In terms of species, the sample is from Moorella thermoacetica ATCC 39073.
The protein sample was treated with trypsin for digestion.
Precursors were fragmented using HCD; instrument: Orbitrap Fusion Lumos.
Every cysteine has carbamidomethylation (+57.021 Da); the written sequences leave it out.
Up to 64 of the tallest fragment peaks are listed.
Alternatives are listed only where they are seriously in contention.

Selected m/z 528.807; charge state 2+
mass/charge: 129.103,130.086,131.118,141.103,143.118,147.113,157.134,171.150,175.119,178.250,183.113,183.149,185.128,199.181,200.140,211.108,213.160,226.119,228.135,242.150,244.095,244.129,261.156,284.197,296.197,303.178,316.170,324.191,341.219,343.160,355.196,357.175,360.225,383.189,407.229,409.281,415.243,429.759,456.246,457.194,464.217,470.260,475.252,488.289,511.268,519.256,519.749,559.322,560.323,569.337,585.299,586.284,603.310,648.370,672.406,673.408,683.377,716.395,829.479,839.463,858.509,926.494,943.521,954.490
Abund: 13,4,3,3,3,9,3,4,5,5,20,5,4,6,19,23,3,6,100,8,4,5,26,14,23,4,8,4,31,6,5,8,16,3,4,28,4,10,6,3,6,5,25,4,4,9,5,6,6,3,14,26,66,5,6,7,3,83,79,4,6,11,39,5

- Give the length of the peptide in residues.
  The peptide is 9 residues long.

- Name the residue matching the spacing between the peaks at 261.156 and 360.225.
  The spacing of 99.069 matches valine (V), whose residue mass is 99.068.

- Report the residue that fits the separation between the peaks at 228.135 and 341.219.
  The spacing of 113.084 matches leucine or isoleucine (L/I), whose residue mass is 113.084.

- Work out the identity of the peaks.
  147.113 -> y1 +K; 261.156 -> y2 +N; 360.225 -> y3 +V; 475.252 -> y4 +D; 603.310 -> y5 +Q; 716.395 -> y6 +L; 829.479 -> y7 +L; 415.243 -> y7^2; 943.521 -> y8 +N; 228.135 -> b2 +LN; 341.219 -> b3 +L; 129.103 -> y1-H2O; 130.086 -> y1-NH3; 244.129 -> y2-NH3; 585.299 -> y5-H2O; 586.284 -> y5-NH3; 926.494 -> y8-NH3; 211.108 -> b2-NH3; 324.191 -> b3-NH3; 200.140 -> a2; 242.150 -> internal LQ; 244.095 -> internal QD; 343.160 -> internal QDV; 357.175 -> internal LQD; 456.246 -> internal LQDV; 470.260 -> internal LLQD

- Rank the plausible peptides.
  1. LNLLQDVNK | 0.99
Likely also present: VVPILQPYK, charge 2, m/z 528.83; its peaks: 296.197 -> b3; 407.229 -> y3; 409.281 -> b4; 648.370 -> y5; 858.509 -> y7